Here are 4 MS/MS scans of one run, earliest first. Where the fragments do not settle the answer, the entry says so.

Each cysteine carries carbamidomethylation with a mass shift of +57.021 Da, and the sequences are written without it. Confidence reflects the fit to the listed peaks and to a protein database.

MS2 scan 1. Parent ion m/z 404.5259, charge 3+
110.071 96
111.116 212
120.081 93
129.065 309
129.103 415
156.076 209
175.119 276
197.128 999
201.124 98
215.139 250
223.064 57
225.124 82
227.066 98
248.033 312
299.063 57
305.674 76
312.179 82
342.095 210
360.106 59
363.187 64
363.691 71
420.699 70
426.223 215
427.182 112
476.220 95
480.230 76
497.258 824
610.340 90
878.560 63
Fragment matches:
  175.119 y(1) +R
  312.179 y(2) +H
  426.223 y(3) +N
  497.258 y(4) +A
  610.340 y(5) +I
  305.674 y(5)²⁺
  363.187 y(6)²⁺ +D
  420.699 y(7)²⁺ +D
  480.230 y(4)-NH3
  476.220 y(8)-H2O²⁺
  225.124 b(2)-H2O
  215.139 a(2)
  342.095 int EDD-H2O
  360.106 int EDD
  110.071 imm(H)
Top candidate: EIEDDIANHR - 99%
Error: -1.6 ppm
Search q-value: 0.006
Residues whose order the peaks leave open: E1-E3

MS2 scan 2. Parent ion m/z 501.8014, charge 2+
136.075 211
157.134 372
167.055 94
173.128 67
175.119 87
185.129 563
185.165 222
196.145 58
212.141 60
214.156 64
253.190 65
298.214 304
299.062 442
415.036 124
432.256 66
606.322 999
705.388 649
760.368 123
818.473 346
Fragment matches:
  175.119 y(1) +R
  432.256 y(4) +SVA
  606.322 y(6) +SS
  705.388 y(7) +V
  818.473 y(8) +L
  185.129 b(2) +AL
  298.214 b(3) +L
  157.134 a(2)
Top candidate: ALLVSSSVAR - 90%
Error: +1.3 ppm
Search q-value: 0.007
Residues whose order the peaks leave open: A1-L2, S7-A9

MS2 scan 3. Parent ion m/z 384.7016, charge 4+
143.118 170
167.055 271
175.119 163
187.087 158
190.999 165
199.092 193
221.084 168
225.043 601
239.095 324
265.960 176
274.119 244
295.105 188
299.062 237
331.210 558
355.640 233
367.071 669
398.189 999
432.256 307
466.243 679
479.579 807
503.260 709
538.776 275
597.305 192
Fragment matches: -
Top candidate: no confident match

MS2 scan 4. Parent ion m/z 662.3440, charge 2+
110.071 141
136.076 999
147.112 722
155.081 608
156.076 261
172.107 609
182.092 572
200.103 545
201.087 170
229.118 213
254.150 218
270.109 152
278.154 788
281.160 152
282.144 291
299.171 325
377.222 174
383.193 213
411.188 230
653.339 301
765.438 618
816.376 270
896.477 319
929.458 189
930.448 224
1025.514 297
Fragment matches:
  147.112 y(1) +K
  278.154 y(2) +M
  377.222 y(3) +V
  765.438 y(6) +FQL
  896.477 y(7) +M
  1025.514 y(8) +E
  200.103 b(2) +QA
  299.171 b(3) +V
  182.092 b(2)-H2O
  281.160 b(3)-H2O
  282.144 b(3)-NH3
  411.188 b(4)-NH3
  816.376 b(7)-H2O
  929.458 b(8)-H2O
  930.448 b(8)-NH3
  172.107 a(2)
  653.339 prec-H2O²⁺
  229.118 int VE
Top candidate: QAVEMFQLVMK - 99%
Error: +0.6 ppm
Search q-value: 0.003
Residues whose order the peaks leave open: Q1-A2, F6-L8

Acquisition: Conditions of this sample: organism: Medusavirus; material: purified virus particles; extract: whole virion proteins, tryptic digest; genome: AP018495. The peptides result from digestion with trypsin. Acquired on Q Exactive Plus.